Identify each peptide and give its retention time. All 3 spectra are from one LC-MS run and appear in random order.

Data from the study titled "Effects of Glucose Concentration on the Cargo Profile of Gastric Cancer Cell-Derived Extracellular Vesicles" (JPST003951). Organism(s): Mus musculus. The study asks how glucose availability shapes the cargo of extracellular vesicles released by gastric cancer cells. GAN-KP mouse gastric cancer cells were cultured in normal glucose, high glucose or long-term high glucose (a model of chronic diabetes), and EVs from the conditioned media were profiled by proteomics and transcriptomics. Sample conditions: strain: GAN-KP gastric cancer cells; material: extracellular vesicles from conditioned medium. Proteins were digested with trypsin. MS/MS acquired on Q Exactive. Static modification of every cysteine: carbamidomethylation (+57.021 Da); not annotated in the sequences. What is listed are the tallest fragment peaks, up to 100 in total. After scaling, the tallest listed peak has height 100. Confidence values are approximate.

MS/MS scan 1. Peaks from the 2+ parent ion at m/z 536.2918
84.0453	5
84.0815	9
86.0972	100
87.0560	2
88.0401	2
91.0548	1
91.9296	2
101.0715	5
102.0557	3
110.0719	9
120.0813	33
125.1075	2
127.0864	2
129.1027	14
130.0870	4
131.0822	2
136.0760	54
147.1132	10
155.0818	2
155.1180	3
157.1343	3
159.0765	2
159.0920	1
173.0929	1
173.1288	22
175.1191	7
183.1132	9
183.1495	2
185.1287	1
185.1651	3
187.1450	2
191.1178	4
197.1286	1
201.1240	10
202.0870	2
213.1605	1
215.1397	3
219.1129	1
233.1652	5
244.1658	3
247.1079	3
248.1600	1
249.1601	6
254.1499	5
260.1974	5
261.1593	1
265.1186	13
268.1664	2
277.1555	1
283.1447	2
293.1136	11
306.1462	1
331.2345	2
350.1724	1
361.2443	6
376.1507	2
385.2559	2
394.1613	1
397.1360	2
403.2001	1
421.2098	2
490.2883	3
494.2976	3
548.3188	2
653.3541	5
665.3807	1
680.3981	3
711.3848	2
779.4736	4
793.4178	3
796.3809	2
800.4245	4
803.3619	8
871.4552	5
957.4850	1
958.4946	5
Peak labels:
- y1 +K, 147.1132
- y2 +L, 260.1974
- y3 +T, 361.2443
- y4 +E, 490.2883
- y5 +Y, 653.3541
- y6 +F, 800.4245
- y7 +A, 871.4552
- y8 +S, 958.4946
- b2 +LS, 201.1240
- y1-H2O, 129.1027
- y1-NH3, 130.0870
- b2-H2O, 183.1132
- b3-H2O, 254.1499
- a2, 173.1288
- a3, 244.1658
- internal-SA-CO, 131.0822
- internal-SA, 159.0765
- internal-TL-CO, 187.1450
- internal-AF-CO, 191.1178
- internal-TL-H2O, 197.1286
- internal-TL, 215.1397
- internal-AF, 219.1129
- internal-YE-CO, 265.1186
- internal-YE, 293.1136
- internal-SAF, 306.1462
- internal-YET-H2O, 376.1507
- internal-YET, 394.1613
- E-H2O immonium, 84.0453
- K-NH3 immonium, 84.0815
- L/I immonium, 86.0972
- E immonium, 102.0557
- F immonium, 120.0813
- Y immonium, 136.0760
Top candidate: LSAFYETLK
Estimated confidence: 99%
Elution time: 34.7 minutes

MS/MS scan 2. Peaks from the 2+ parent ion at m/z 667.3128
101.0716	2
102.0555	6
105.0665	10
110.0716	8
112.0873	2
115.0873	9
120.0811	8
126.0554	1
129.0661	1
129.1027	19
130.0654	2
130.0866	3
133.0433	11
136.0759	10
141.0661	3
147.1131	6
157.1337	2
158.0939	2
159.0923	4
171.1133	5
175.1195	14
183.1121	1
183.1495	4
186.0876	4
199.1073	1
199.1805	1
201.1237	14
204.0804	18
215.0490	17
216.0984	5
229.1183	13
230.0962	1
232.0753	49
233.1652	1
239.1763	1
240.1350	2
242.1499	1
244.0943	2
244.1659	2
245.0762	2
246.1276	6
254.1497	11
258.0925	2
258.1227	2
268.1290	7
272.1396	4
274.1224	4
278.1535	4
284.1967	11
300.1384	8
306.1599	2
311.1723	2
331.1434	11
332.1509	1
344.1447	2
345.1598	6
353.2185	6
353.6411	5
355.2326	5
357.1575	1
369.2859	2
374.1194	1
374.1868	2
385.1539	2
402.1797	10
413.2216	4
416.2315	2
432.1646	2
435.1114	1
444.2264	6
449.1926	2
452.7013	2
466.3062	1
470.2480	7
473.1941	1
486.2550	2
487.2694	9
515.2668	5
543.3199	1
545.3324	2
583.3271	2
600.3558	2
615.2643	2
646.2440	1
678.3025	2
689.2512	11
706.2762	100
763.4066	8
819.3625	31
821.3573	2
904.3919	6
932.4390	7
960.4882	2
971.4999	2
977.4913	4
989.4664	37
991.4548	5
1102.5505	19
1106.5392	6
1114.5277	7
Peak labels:
- y1 +R, 175.1195
- y3 +CN, 449.1926
- y5 +PC, 706.2762
- y5(2+), 353.6411
- y6 +L, 819.3625
- y7 +L, 932.4390
- y8 +G, 989.4664
- y9 +L, 1102.5505
- b2 +AC, 232.0753
- b3 +L, 345.1598
- b4 +G, 402.1797
- b5 +L, 515.2668
- y1-NH3, 158.0939
- y2-NH3, 272.1396
- y3-NH3, 432.1646
- y5-NH3, 689.2512
- a2, 204.0804
- a4, 374.1868
- a5, 487.2694
- internal-LG, 171.1133
- internal-PC-CO, 230.0962
- internal-CL-CO, 246.1276
- internal-PC, 258.0925
- internal-CL, 274.1224
- internal-LGL, 284.1967
- internal-CLG, 331.1434
- internal-CCN, 435.1114
- internal-CLGL, 444.2264
- R-NH3 immonium, 112.0873
- C(cam) immonium, 133.0433
Top candidate: ACLGLLPCCNR
Estimated confidence: 99%
Elution time: 33.0 minutes

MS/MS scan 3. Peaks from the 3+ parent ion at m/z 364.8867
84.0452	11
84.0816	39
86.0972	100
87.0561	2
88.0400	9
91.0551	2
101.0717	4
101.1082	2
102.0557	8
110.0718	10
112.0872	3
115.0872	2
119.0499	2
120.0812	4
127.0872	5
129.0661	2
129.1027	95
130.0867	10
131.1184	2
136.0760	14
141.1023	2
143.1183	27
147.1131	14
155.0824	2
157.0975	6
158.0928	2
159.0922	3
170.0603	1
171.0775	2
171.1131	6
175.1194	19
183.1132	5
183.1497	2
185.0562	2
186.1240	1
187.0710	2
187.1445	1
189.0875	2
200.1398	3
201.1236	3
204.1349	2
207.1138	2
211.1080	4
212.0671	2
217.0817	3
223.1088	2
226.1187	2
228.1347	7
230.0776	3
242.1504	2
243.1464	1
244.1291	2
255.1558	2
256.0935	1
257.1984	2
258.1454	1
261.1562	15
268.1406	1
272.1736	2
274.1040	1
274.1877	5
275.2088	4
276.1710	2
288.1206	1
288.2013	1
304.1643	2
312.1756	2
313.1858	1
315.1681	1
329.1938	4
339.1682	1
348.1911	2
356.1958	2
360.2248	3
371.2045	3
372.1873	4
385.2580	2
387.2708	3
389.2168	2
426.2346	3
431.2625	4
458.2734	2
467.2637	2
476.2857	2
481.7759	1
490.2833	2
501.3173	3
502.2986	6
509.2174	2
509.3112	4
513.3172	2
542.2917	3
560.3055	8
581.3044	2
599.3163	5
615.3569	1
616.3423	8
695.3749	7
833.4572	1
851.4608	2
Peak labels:
- y1 +K, 147.1131
- y2 +K, 275.2088
- y4 +SF, 509.3112
- y4(2+), 255.1558
- y6 +GE, 695.3749
- y6(2+), 348.1911
- y8 +GV, 851.4608
- y8(2+), 426.2346
- y9(2+) +K, 490.2833
- y1-H2O, 129.1027
- y1-NH3, 130.0867
- y2-H2O, 257.1984
- y7-NH3(2+), 389.2168
- y8-H2O, 833.4572
- y9-NH3(2+), 481.7759
- b3-H2O(2+), 141.1023
- internal-GES-H2O, 256.0935
- internal-GES, 274.1040
- E-H2O immonium, 84.0452
- K-NH3 immonium, 84.0816
- L/I immonium, 86.0972
- K immonium, 101.1082
- E immonium, 102.0557
- F immonium, 120.0812
Top candidate: LKGVGESFKK
Estimated confidence: 99%
Elution time: 8.6 minutes